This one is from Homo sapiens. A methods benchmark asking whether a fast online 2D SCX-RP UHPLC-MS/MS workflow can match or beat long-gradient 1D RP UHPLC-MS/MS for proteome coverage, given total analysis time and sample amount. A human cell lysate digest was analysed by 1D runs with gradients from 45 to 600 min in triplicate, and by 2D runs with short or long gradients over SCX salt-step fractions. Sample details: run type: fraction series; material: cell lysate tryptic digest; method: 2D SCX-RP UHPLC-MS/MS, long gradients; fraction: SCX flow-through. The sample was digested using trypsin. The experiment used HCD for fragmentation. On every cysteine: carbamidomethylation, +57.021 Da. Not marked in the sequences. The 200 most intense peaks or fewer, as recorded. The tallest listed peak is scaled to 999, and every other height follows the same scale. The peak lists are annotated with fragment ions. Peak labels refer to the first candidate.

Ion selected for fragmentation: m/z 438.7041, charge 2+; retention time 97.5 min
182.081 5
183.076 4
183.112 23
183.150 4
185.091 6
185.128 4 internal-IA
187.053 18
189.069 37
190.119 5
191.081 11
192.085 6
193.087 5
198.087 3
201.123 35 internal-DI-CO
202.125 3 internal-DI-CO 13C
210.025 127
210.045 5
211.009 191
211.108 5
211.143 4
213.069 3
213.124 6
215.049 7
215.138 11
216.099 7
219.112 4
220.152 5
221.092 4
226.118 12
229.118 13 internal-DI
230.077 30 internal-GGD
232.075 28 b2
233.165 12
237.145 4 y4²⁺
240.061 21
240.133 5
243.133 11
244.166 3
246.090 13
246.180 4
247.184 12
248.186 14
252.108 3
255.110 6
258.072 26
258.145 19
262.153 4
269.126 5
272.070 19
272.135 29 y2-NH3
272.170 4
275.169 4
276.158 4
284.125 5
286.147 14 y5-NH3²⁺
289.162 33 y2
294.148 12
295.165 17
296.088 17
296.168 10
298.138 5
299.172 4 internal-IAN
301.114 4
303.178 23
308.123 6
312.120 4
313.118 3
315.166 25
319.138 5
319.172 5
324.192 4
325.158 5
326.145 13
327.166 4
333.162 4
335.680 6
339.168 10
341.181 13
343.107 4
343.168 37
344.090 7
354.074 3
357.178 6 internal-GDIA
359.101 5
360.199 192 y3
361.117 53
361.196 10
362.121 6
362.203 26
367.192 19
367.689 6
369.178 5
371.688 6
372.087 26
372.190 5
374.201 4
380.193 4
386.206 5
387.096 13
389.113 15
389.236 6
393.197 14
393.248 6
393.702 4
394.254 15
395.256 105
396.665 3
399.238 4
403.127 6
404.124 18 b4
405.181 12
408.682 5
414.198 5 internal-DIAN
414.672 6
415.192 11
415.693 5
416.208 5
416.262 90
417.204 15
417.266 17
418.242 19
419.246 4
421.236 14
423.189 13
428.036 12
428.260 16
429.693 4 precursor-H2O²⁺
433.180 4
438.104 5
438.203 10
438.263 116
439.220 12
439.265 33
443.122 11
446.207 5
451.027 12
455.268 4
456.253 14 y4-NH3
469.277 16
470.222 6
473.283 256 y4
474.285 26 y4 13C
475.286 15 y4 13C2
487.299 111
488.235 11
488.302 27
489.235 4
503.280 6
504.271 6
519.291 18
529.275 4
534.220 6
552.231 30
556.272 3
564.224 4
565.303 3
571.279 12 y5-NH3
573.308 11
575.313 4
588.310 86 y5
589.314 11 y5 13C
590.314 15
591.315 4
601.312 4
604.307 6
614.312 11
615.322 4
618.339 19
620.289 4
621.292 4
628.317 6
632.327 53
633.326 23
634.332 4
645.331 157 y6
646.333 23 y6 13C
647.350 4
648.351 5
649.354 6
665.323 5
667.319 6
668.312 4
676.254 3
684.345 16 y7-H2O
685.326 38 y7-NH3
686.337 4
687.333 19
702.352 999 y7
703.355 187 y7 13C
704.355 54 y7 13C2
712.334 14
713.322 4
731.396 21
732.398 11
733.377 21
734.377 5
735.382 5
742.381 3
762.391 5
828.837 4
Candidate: [Carbamyl]-MGGDIANR
Posterior probability: 0.99
Mods: carbamylation on the N-terminus | Chemical formula: C33H57N13O13S | Theoretical neutral mass: 875.3920 Da | Precursor mass error: +1.9 ppm | Matched intensity: 49% | Bond coverage: 6 of 7 | Order not fixed by the main ion series: N7-R8